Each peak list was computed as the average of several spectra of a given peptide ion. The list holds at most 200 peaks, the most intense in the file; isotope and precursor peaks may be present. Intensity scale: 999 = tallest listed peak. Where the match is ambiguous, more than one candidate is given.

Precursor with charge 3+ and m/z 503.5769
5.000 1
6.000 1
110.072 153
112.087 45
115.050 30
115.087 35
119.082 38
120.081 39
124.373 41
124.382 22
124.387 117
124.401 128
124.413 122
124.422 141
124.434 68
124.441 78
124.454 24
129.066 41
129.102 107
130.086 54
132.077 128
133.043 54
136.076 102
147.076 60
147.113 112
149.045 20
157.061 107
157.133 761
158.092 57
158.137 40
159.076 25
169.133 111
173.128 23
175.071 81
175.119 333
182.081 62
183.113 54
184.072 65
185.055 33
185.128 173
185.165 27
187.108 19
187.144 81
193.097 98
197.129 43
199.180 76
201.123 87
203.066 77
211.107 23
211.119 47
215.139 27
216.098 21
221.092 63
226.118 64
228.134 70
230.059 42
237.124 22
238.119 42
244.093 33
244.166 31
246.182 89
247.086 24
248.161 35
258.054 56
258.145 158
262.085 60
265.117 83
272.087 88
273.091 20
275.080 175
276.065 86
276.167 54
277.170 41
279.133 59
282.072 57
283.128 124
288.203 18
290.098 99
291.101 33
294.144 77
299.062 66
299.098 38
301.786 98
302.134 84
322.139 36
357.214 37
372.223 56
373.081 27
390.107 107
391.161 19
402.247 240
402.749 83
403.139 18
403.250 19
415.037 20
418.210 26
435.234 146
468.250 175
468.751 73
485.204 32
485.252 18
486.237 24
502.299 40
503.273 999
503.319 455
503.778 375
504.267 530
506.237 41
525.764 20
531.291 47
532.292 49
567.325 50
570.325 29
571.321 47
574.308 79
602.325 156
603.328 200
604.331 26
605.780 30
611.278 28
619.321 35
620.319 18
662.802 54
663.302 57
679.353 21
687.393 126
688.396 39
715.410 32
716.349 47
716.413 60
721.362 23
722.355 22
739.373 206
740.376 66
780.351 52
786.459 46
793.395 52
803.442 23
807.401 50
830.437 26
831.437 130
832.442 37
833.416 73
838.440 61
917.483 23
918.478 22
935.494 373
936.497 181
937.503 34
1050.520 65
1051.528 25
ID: ALNC[Carbamidomethyl]DPVGDRYTK - 99%
Modifications: carbamidomethylation on C4; Calculated mass: 1507.7089 Da; Intensity explained: 24%; Order not shown by the fragments: A1-L2, G8-D9, R10-Y11
Peak assignments: {"112.09": "imm R-17", "129.10": "y1-18", "130.09": "y1-17", "133.04": "imm C(cam)", "136.08": "imm Y", "147.11": "y1", "157.13": "a2", "158.14": "a2 M+1", "185.13": "b2", "248.16": "y2", "390.11": "int NC[Carbamidomethyl]D", "468.25": "y8(2+)", "468.75": "y8(2+) M+1", "525.76": "y9(2+)", "567.33": "y4", "605.78": "y10(2+)", "662.80": "y11(2+)", "663.30": "y11(2+) M+1", "721.36": "y6-18", "739.37": "y6", "740.38": "y6 M+1", "838.44": "y7", "917.48": "y8-18", "918.48": "y8-18 M+1", "935.49": "y8", "936.50": "y8 M+1", "937.50": "y8 M+2", "1050.52": "y9", "1051.53": "y9 M+1"}

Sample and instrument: The sample material stems from Escherichia coli. Fragmentation type: HCD.